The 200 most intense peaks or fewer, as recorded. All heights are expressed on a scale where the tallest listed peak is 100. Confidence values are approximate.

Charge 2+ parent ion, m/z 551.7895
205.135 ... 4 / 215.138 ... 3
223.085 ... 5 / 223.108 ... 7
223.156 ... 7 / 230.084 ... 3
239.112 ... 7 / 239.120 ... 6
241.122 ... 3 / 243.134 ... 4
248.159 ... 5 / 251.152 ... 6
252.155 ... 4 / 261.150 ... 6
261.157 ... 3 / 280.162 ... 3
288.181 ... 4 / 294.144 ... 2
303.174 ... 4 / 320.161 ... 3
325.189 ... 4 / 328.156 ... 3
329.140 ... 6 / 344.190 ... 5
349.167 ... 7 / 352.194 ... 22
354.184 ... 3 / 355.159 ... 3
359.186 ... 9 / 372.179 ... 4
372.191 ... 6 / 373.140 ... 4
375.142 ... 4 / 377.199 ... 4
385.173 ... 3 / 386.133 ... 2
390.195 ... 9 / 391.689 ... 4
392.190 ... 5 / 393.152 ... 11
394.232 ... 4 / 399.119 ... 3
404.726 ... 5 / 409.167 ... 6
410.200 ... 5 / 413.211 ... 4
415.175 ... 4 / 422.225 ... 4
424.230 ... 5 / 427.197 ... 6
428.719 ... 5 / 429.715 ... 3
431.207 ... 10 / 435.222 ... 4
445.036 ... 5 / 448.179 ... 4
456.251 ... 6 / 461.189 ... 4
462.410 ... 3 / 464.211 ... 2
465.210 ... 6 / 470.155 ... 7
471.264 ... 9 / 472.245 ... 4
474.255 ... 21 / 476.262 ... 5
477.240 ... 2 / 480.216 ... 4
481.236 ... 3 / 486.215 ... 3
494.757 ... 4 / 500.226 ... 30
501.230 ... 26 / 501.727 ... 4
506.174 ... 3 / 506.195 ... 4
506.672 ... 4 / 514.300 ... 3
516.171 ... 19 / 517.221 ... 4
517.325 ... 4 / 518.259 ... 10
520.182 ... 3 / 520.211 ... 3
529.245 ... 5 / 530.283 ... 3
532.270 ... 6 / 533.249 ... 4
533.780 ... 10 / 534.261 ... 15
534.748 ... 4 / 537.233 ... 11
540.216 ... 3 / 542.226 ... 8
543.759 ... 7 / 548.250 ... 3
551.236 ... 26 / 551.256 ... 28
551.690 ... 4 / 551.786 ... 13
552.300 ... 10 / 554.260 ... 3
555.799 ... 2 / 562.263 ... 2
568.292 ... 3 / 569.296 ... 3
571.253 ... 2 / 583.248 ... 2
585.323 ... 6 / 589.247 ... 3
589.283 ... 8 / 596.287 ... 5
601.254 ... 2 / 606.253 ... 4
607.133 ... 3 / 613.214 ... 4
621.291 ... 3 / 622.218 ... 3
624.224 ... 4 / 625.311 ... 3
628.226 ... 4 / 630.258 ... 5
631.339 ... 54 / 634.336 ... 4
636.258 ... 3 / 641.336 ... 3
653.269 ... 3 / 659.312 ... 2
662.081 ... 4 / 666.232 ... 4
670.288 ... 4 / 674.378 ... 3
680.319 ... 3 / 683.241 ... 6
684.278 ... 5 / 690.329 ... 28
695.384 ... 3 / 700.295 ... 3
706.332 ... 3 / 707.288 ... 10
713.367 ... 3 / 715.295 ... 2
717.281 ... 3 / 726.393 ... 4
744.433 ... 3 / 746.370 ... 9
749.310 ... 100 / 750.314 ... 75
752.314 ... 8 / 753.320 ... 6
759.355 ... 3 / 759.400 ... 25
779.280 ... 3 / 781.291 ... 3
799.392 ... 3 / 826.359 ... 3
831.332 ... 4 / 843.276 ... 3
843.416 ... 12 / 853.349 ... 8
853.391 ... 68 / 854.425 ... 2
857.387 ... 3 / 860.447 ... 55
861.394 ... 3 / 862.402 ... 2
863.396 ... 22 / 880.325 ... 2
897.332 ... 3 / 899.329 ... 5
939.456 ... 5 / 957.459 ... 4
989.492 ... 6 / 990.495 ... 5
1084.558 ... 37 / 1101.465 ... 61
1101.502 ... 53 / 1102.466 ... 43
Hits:
1) LETQLQENK (confidence 99%)
Modifications: none | Formula: C46H79N13O18 | Monoisotopic mass: 1101.5666 Da | Intensity explained: 15% | Cleavages seen: 7 of 8 | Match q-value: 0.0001 | Protein: Prefoldin subunit 6 (YKE2, P52553) | Residues: 25-33 | Taxon: Saccharomyces cerevisiae | Precursor neutral mass: 1101.564 Da | Order not shown by the fragments: N8-K9
Peak identities: 215.138 = a2+; 243.134 = b2+; 261.157 = y2+; 372.191 = y3-H2O+; 390.195 = y3+; 472.245 = b4+; 518.259 = y4+; 551.786 = precursor++; 568.292 = b5-NH3+; 569.296 = b5-NH3+ 13C; 585.323 = b5+; 631.339 = y5+; 759.400 = y6+; 843.416 = y7-NH3+; 860.447 = y7+; 939.456 = b8-NH3+; 989.492 = y8+; 990.495 = y8+ 13C

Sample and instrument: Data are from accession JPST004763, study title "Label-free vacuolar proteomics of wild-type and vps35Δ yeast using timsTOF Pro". Biological source: Saccharomyces cerevisiae. The proteins underwent trypsin digestion. Spectra were acquired on timsTOF Pro.